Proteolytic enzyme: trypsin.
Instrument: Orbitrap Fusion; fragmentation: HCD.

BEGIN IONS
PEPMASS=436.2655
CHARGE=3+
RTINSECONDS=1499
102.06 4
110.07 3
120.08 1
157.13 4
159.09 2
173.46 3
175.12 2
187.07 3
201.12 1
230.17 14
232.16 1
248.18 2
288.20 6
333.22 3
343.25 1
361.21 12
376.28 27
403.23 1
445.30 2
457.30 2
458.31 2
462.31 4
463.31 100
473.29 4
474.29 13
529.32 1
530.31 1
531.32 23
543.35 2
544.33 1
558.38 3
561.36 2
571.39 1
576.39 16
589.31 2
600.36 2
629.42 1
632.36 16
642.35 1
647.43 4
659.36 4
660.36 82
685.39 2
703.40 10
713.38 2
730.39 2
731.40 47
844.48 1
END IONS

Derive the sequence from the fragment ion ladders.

The neutral mass is 1305.775 Da for the 3+ precursor at m/z 436.2655.

The y ions, taken from the C-terminus, build up from water plus a proton (19.018):
y1 376.28: +357.26 = K(+229.16)
y2 463.31: +87.03 = S
y3 576.39: +113.08 = L/I
y4 647.43: +71.04 = A
Remainder from the last y ion to MH+: 659.35 = an unresolved gap

Here is the b series, read from the N-terminus and starting from a proton (1.007):
b1 361.21: +360.20 = M with the terminal +229.16
b2 474.29: +113.08 = L/I
b3 531.32: +57.03 = G
b4 660.36: +129.04 = E
b5 731.40: +71.04 = A
b6 844.48: +113.08 = L/I
Subtract the last b ion from the whole peptide (MH+, less water): 444.29 = maybe K(+229.16) + S; order not shown

[TMT6plex]-MLGEALSK[TMT6plex], calculated mass 1305.773 Da, is the peptide that was matched. Telling L from I takes more than these masses.

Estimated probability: 99%
Annotated peaks: 102.06 -> Imm-E, 187.07 -> internal-GE, 201.12 -> internal-LS, 230.17 -> whole tag, 232.16 -> y2²⁺, 333.22 -> a1, 361.21 -> b1, 376.28 -> y1, 445.30 -> y2-H2O, 463.31 -> y2, 474.29 -> b2, 531.32 -> b3, 558.38 -> y3-H2O, 576.39 -> y3, 629.42 -> y4-H2O, 632.36 -> a4, 642.35 -> b4-H2O, 647.43 -> y4, 660.36 -> b4, 703.40 -> a5, 713.38 -> b5-H2O, 731.40 -> b5, 844.48 -> b6